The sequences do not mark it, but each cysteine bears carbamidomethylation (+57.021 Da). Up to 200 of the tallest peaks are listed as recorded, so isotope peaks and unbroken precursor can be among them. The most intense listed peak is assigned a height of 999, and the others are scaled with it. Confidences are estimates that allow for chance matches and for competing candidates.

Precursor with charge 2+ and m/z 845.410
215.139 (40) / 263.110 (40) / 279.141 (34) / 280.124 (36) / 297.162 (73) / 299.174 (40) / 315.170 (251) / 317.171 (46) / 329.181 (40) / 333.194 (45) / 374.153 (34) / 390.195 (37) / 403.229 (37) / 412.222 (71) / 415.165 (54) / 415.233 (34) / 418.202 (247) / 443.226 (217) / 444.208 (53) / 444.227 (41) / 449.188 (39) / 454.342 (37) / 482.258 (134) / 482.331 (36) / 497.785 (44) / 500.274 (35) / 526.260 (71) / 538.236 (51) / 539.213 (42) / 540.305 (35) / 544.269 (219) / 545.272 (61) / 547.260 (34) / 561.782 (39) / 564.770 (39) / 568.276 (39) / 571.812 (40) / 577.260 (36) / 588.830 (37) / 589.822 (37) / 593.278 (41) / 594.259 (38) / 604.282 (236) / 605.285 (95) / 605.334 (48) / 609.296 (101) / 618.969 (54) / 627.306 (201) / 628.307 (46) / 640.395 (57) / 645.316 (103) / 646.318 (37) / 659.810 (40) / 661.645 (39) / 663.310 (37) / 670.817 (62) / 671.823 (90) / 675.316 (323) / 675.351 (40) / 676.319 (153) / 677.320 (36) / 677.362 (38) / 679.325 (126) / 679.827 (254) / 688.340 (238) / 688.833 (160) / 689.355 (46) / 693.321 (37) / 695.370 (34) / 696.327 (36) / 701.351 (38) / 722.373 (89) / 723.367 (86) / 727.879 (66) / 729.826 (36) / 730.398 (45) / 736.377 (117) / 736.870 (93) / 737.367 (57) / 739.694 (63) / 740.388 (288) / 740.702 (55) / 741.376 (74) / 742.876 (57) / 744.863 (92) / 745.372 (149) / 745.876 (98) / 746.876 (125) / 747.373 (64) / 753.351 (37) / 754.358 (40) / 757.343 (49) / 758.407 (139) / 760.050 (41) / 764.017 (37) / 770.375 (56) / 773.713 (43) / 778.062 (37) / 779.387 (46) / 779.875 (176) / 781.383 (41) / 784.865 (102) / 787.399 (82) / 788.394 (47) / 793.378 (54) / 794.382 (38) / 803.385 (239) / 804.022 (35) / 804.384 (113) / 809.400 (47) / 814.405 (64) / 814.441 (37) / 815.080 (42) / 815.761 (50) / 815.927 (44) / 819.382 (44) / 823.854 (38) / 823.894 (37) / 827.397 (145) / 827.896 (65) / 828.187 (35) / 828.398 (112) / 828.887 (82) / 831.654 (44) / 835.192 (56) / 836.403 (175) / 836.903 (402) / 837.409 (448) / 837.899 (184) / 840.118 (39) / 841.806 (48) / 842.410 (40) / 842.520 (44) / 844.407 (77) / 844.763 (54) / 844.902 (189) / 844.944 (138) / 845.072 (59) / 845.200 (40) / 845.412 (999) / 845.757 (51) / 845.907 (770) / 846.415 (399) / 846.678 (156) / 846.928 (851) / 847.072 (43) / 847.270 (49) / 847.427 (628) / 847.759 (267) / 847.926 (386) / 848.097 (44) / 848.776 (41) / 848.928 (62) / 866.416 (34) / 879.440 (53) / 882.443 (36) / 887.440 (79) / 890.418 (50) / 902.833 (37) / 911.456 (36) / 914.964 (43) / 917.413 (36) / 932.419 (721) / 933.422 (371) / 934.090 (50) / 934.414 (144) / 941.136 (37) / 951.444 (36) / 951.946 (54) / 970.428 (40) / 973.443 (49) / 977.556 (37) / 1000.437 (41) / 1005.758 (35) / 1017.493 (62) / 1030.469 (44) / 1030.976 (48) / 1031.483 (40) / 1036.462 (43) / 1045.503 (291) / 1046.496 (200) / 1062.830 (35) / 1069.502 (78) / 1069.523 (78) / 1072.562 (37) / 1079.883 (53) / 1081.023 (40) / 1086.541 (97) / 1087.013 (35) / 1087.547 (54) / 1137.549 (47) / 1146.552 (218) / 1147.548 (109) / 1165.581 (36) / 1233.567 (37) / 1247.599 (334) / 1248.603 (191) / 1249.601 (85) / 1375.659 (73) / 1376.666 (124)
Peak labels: 418.202 y3 +ENR, 604.282 y4 +W, 675.316 y5 +A, 803.385 y6 +Q, 932.419 y7 +E, 1045.503 y8 +I, 1146.552 y9 +T, 1247.599 y10 +T, 1375.659 y11 +Q, 688.340 y11²⁺, 744.863 y12²⁺ +L, 315.170 b3 +NSL, 443.226 b4 +Q, 544.269 b5 +T, 645.316 b6 +T, 758.407 b7 +I, 887.440 b8 +E, 1086.541 b10 +QA, 564.770 y9-H2O²⁺, 679.325 y11-H2O²⁺, 679.827 y11-NH3²⁺, 736.377 y12-NH3²⁺, 779.387 y13-H2O²⁺, 779.875 y13-NH3²⁺, 526.260 b5-H2O, 627.306 b6-H2O, 740.388 b7-H2O, 741.376 b7-NH3, 1069.523 b10-NH3, 836.403 precursor-H2O²⁺, 836.903 precursor-NH3²⁺, 845.412 precursor²⁺, 215.139 int(TI), 329.181 int(SLQ), 444.227 b4 isotope, 545.272 b5 isotope, 605.285 y4 isotope, 628.307 b6-H2O isotope, 646.318 b6 isotope, 676.319 y5 isotope, 677.320 y5 2nd isotope, 804.384 y6 isotope, 837.409 precursor-NH3²⁺ isotope, 845.907 precursor²⁺ isotope, 846.415 precursor²⁺ 2nd isotope, 933.422 y7 isotope, 1087.547 b10 isotope, 1147.548 y9 isotope, 1248.603 y10 isotope, 1249.601 y10 2nd isotope
Top candidate: NSLQTTIEQAWENR
Estimated probability: 0.99
Modifications: none | Elemental formula: C71H112N22O26 | Theoretical neutral mass: 1688.8118 Da | Explained intensity: 50% | Bonds covered: 10 of 13 | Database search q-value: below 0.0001 | Precursor neutral mass: 1688.805 Da | Order taken from the database: N1-S2, E12-R14

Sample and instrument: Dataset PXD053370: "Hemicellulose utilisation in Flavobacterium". The sample originates from Flavobacterium sp. F52. The digestion used trypsin. These spectra were measured on Orbitrap Fusion.